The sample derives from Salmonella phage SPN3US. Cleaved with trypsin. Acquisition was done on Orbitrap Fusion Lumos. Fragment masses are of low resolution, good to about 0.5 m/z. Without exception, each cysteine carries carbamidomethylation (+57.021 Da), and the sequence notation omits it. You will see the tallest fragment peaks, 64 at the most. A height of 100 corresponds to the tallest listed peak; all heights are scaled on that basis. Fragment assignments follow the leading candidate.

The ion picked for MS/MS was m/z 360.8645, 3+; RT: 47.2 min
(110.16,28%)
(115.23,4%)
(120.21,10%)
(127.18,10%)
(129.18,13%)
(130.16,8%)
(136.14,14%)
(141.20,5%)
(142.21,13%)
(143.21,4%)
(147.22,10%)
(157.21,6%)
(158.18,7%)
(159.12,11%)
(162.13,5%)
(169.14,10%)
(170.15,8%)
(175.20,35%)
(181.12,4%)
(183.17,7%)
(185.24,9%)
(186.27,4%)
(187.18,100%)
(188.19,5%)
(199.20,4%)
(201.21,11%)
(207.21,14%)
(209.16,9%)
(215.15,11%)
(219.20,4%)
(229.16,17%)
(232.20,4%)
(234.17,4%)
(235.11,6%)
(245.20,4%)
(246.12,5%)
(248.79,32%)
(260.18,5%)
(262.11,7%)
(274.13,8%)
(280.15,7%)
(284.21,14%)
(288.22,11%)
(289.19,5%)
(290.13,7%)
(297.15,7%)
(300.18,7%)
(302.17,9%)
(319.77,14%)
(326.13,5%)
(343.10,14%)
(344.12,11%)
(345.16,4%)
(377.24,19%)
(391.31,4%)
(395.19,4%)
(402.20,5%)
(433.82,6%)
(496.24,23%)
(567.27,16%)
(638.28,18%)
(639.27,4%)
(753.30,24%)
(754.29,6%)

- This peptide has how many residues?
  The peptide has 10 residues.

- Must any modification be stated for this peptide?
  No.

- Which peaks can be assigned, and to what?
  175.20,y1 +R
288.22,y2 +L
496.24,y4 +HA
567.27,y5 +A
638.28,y6 +A
319.77,y6^2
753.30,y7 +D
377.24,y7^2
433.82,y8^2 +I
215.15,b2 +DV
187.18,a2
300.18,a3
248.79,b5-H2O^2 or y4^2
284.21,y5^2 or b6-H2O^2
110.16,immonium H
639.27,y6 iso1
754.29,y7 iso1

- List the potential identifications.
  DVIDAAHALR 99%

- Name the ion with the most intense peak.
  What appears at m/z 187.18 is a2, namely the first 2 residues (DV), charge 1+, minus CO.

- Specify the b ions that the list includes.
  b2.